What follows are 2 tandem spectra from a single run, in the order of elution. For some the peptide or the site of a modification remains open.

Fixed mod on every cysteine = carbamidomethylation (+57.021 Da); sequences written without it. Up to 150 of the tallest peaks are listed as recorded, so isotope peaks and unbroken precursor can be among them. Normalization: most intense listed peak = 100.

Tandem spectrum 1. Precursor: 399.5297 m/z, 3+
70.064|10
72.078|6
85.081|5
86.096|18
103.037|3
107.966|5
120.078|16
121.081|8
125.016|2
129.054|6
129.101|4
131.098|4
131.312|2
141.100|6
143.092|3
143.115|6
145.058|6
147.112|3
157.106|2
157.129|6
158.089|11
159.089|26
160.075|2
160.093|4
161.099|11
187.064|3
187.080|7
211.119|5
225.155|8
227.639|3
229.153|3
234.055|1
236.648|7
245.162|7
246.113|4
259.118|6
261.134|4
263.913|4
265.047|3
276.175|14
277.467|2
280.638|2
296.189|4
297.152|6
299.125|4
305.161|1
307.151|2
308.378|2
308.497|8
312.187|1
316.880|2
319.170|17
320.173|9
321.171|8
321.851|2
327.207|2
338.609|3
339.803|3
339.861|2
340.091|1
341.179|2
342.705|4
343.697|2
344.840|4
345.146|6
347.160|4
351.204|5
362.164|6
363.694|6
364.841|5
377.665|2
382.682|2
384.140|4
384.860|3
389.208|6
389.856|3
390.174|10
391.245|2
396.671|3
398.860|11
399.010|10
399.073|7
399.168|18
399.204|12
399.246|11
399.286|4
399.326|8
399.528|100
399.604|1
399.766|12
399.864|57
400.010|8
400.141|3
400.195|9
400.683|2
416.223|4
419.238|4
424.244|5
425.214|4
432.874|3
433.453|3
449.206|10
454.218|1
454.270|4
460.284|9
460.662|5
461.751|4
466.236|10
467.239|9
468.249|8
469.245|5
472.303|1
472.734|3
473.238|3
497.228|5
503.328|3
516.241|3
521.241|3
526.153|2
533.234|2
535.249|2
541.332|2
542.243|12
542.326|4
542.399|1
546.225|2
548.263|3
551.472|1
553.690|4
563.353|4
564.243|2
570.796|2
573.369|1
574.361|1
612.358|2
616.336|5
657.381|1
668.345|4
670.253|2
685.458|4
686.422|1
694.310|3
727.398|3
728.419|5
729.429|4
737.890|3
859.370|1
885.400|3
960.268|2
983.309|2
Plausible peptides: no reliable match

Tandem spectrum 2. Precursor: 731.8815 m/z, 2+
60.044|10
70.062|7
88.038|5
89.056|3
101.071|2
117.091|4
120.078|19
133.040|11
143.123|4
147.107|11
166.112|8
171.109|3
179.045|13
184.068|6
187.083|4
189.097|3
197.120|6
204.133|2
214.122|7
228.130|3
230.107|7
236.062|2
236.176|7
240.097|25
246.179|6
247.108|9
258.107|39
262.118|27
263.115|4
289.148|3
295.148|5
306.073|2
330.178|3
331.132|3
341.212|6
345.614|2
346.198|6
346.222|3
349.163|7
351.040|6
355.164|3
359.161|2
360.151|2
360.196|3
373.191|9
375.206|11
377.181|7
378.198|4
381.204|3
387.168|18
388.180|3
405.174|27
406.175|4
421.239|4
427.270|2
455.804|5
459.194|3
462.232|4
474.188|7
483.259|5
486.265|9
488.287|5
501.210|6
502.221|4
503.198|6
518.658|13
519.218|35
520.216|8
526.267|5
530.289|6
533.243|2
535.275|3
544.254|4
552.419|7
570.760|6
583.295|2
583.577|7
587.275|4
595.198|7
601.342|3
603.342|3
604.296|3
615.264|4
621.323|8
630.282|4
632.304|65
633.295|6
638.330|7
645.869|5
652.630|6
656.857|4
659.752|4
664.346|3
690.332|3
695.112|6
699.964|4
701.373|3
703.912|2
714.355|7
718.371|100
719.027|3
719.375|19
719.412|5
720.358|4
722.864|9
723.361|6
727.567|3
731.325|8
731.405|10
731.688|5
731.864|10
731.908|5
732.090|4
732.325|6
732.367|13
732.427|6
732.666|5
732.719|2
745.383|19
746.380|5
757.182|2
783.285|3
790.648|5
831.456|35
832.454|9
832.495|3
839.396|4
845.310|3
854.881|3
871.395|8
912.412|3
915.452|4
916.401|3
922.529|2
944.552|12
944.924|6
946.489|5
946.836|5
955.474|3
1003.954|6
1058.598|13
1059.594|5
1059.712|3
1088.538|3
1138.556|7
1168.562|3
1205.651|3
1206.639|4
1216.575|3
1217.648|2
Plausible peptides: no confident match

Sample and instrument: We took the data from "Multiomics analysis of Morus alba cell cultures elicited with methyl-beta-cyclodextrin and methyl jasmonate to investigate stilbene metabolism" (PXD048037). Sample: Morus alba. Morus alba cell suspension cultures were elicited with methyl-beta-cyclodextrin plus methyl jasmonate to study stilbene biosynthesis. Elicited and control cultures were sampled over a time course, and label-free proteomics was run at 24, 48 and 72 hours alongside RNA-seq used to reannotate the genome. Sample details: material: suspension culture cells; extract: total protein, phenol extraction, tryptic digest; time: 72 h. Digestion enzyme: trypsin. The instrument was 6550 iFunnel Q-TOF LC/MS, and the fragmentation method was CID.